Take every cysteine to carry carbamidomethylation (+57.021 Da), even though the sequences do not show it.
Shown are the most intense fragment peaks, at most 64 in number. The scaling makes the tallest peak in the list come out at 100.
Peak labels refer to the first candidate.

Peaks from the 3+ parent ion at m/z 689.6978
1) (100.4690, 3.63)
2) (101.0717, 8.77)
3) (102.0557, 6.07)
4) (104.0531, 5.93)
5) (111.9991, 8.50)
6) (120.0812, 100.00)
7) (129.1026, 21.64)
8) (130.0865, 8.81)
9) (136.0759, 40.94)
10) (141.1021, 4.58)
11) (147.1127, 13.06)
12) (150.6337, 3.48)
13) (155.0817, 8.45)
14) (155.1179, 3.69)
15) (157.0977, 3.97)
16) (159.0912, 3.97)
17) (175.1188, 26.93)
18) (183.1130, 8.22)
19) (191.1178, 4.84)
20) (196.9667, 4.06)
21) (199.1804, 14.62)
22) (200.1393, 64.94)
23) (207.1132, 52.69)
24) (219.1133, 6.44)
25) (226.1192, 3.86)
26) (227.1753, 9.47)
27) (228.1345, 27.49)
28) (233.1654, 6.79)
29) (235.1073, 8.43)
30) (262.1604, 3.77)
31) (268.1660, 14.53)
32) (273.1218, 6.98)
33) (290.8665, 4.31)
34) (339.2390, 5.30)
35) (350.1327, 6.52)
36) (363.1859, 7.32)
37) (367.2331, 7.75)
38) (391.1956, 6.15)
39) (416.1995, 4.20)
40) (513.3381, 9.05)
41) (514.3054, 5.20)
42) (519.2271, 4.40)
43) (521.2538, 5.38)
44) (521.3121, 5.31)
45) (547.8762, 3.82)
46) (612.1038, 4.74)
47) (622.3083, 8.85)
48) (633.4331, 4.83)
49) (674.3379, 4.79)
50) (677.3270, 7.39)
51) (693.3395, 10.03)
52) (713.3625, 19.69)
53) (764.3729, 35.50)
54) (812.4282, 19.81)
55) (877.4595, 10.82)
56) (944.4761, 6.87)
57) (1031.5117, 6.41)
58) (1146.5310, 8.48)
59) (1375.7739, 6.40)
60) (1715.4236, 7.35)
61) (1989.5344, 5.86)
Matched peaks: 147.1127: y1 +K | 363.1859: y3 +SE | 521.2538: y5 +AS | 622.3083: y6 +T | 693.3395: y7 +A | 764.3729: y8 +A | 877.4595: y9 +L | 228.1345: b2 +NI | 391.1956: b3 +Y | 677.3270: b6 +SQA | 944.4761: b9 +PGI | 129.1026: y1-H2O | 130.0865: y1-NH3 | 200.1393: a2 | 155.0817: PG internal | 226.1192: APG internal | 268.1660: PGI internal | 367.2331: PGIV internal | 101.0717: imm(Q) | 102.0557: imm(E) | 120.0812: imm(F) | 136.0759: imm(Y)
Interpretation: NIYSQAPGIVFLAATASSEK (99%)
Explained intensity: 56%
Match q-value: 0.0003

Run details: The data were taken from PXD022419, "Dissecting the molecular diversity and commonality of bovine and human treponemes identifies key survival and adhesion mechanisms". Recorded for this sample: organism: Treponema pedis; material: cell pellet. Digestion was done with trypsin. The peptides were measured on Q Exactive.